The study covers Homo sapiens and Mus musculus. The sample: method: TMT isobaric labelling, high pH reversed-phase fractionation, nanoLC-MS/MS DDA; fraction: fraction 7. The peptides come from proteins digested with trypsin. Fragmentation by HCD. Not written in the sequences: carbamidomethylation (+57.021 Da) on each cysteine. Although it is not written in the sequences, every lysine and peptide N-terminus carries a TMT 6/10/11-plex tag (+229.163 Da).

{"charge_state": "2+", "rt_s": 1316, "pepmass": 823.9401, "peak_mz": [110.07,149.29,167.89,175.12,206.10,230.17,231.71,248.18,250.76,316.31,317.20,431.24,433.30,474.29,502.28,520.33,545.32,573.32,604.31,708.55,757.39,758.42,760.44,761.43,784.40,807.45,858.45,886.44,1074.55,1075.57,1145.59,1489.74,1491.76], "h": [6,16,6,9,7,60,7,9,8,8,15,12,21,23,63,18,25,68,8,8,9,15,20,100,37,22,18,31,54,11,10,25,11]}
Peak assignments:
- 433.30: y2+ +GK
- 520.33: y3+ +S
- 761.43: y6+ +PGS
- 1074.55: y9+ +PSE
- 1145.59: y10+ +A
- 317.20: b1+ +S
- 431.24: b3+ +GG
- 502.28: b4+ +A
- 573.32: b5+ +A
- 757.39: b7+ +PS
- 886.44: b8+ +E
- 545.32: a5+
- 858.45: a8+
- 230.17: intact tag
Possible identities:
  SGGAAPSEPGSSGK - 99%
Formula: C63[13C]8H117N17[15N]2O25 | Error: -1.3 ppm | Protein: Synaptotagmin-7 (Syt7, A0A498WGM0) | Position in protein: 157-170 | Precursor neutral mass: 1645.866 Da | Stretches of unproven order: P6-S7, P9-S11, G13-K14